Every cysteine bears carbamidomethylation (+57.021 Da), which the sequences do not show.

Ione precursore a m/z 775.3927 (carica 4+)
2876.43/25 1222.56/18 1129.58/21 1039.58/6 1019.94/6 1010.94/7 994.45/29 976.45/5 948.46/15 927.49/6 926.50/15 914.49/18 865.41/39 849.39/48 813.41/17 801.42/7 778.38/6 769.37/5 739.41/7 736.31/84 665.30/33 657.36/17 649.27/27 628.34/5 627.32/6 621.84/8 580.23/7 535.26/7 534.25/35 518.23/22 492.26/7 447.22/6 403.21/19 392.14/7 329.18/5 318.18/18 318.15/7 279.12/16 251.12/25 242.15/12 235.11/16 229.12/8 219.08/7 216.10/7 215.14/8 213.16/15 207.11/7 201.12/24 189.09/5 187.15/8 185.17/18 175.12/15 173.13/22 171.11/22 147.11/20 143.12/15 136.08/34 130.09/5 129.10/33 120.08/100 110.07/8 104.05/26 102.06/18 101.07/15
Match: VLGPYVDGLSQLAVTSFEDIESLMSEGNK, probable, 90%
Modified residues: none | Molecular formula: C136H216N32O48S | Intensity explained: 61% | From protein: Kinesin-like protein KIF13A (KIF13A, Q9H1H9) | Residues: 177-205 | Species: Homo sapiens | Order not fixed by the main ion series: V1-L2, G3-G8, S10-Q11, L12-E18, D19-I20, G27-N28
Ions assigned: y1 = 147.11; y3 = 318.18; y4 = 447.22; y5 = 534.25; y6 = 665.30; y7 = 778.38; y8 = 865.41; y9 = 994.45; y11 = 1222.56; b2 = 213.16; b8 = 801.42; b9 = 914.49; b11 = 1129.58; y1-H2O = 129.10; y1-NH3 = 130.09; y9-H2O = 976.45; a2 = 185.17; int(LG-CO) = 143.12; int(LG) = 171.11; int(LS-CO) = 173.13; int(TS) = 189.09; int(LS) = 201.12; int(SF-CO) = 207.11; int(SQ) = 216.10; int(MS) = 219.08; int(DI) = 229.12; int(SF) = 235.11; int(QL) = 242.15; int(GPY) = 318.15; int(LSQ) = 329.18; int(FED) = 392.14; Imm-Q = 101.07; Imm-E = 102.06; Imm-M = 104.05; Imm-F = 120.08; Imm-Y = 136.08
Apparently also in the isolation window: MFFDAELSQMQTHVSDTSVVLSMDNNR (4+, m/z 776.36): y1 = 175.12; b2 = 279.12; y3 = 403.21; y4 = 518.23; y5 = 649.27; y6 = 736.31; y7 = 849.39; y8 = 948.46

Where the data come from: Source organism: Homo sapiens. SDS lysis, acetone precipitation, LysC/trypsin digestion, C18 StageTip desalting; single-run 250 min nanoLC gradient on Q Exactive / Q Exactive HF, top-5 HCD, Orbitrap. Conditions of this sample: material: cell line; clinical group: cervical cancer; strain: ME180C13. The peptides result from digestion with trypsin. Tandem mass spectra were obtained by HCD.